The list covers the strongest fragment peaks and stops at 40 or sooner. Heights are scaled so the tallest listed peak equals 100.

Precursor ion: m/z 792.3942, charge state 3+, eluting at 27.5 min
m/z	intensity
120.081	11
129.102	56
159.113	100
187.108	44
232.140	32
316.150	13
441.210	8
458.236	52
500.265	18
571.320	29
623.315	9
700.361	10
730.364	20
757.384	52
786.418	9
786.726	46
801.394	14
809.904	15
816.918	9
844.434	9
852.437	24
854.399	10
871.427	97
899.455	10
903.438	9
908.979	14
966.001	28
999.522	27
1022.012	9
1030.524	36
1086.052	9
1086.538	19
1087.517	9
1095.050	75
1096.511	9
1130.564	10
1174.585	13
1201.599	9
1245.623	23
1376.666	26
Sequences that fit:
1) SVEENLARFQAMKNGEIPEGR (0.90)
Modified residues: none | Elemental formula: C100H163N31O34S | Calculated monoisotopic mass: 2374.1699 Da | Error: -3.9 ppm | Backbone bonds with an ion: 16 of 20 | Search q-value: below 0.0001 | Species: Akkermansia muciniphila | Measured neutral mass: 2374.161 Da
Annotation:
imm. F: 120.081
a2: 159.113
b2: 187.108
y2: 232.140
b3: 316.150
y4-NH3: 441.210
y4: 458.236
y9(2+): 500.265
y5: 571.320
b11(2+): 623.315
y6: 700.361
y19(3+): 730.364
y7: 757.384
prec-NH3(3+): 786.726
b14-NH3(2+): 801.394
b14(2+): 809.904
y14(2+): 816.918
y15(2+): 852.437
y8-NH3: 854.399
y8: 871.427
b8: 899.455
y16(2+): 908.979
y17(2+): 966.001
y9: 999.522
y18-NH3(2+): 1022.012
y18(2+): 1030.524
y19-NH3(2+): 1086.538
y19(2+): 1095.050
y10: 1130.564
b10: 1174.585
y11: 1201.599
b11: 1245.623
b12: 1376.666

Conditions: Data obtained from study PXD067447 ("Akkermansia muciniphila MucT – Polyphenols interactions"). Taxon: Akkermansia muciniphila ATCC BAA-835. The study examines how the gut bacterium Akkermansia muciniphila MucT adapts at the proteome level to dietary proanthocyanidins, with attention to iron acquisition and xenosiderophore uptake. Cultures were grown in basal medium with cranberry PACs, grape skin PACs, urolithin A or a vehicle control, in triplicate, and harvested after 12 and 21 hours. Experimental condition: strain: MucT (ATCC BAA-835); material: cells; medium: basal medium; treatment: vehicle control; time: 21 h. Proteins were subjected to digestion with trypsin. These are HCD spectra acquired on Orbitrap Exploris 480.